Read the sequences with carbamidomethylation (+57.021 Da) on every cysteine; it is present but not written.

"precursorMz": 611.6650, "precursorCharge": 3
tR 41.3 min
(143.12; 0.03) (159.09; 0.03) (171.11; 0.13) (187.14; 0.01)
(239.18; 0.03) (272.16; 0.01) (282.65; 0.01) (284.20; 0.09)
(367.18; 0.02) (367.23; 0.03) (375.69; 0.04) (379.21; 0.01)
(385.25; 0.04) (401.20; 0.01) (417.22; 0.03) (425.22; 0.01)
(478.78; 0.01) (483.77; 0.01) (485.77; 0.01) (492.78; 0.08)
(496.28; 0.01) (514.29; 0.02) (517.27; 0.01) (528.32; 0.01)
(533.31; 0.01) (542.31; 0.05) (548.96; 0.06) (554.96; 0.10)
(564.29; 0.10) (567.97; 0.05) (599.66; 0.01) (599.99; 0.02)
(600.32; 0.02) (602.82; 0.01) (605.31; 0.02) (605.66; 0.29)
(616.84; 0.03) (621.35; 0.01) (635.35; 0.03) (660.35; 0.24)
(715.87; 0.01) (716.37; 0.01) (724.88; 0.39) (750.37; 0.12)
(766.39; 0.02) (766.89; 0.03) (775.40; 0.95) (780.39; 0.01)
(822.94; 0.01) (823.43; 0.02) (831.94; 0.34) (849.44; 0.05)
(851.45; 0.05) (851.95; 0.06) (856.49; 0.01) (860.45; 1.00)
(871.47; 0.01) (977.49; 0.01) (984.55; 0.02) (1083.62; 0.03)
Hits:
* IGLTESRVQVWFQNR	99%
Mods: none
Elemental formula: C82H129N25O23
Calculated monoisotopic mass: 1831.9693 Da
Precursor error: +2.1 ppm
Bond coverage: 12 of 14
Measured neutral mass: 1831.973 Da
Order not fixed by the main ion series: Q13-R15
Annotation:
(143.12; 0.03) [a2] (159.09; 0.03) [immonium W] (171.11; 0.13) [b2] (187.14; 0.01) [none]
(239.18; 0.03) [none] (272.16; 0.01) [int. GLT] (282.65; 0.01) [y4^2] (284.20; 0.09) [b3]
(367.18; 0.02) [y5-NH3^2] (367.23; 0.03) [b4-H2O] (375.69; 0.04) [y5^2] (379.21; 0.01) [b7^2]
(385.25; 0.04) [b4] (401.20; 0.01) [int. GLTE] (417.22; 0.03) [y3] (425.22; 0.01) [y6^2]
(478.78; 0.01) [none] (483.77; 0.01) [b9-H2O^2] (485.77; 0.01) [none] (492.78; 0.08) [b9^2]
(496.28; 0.01) [b5-H2O] (514.29; 0.02) [b5] (517.27; 0.01) [y12^3] (528.32; 0.01) [none]
(533.31; 0.01) [b10-H2O^2] (542.31; 0.05) [b10^2] (548.96; 0.06) [none] (554.96; 0.10) [y13^3]
(564.29; 0.10) [y4] (567.97; 0.05) [none] (599.66; 0.01) [none] (599.99; 0.02) [none]
(600.32; 0.02) [none] (602.82; 0.01) [none] (605.31; 0.02) [none] (605.66; 0.29) [precursor-H2O^3]
(616.84; 0.03) [y9^2] (621.35; 0.01) [none] (635.35; 0.03) [b11^2] (660.35; 0.24) [y10^2]
(715.87; 0.01) [y11-H2O^2] (716.37; 0.01) [y11-H2O^2+i] (724.88; 0.39) [y11^2] (750.37; 0.12) [y5]
(766.39; 0.02) [y12-H2O^2] (766.89; 0.03) [y12-NH3^2] (775.40; 0.95) [y12^2] (780.39; 0.01) [none]
(822.94; 0.01) [y13-H2O^2] (823.43; 0.02) [y13-NH3^2] (831.94; 0.34) [y13^2] (849.44; 0.05) [y6]
(851.45; 0.05) [y14-H2O^2] (851.95; 0.06) [y14-NH3^2] (856.49; 0.01) [b8] (860.45; 1.00) [y14^2]
(871.47; 0.01) [none] (977.49; 0.01) [y7] (984.55; 0.02) [b9] (1083.62; 0.03) [b10]

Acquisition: Sample conditions: run type: standard. Peptide fragmentation: HCD. The sample consists of synthetic peptides.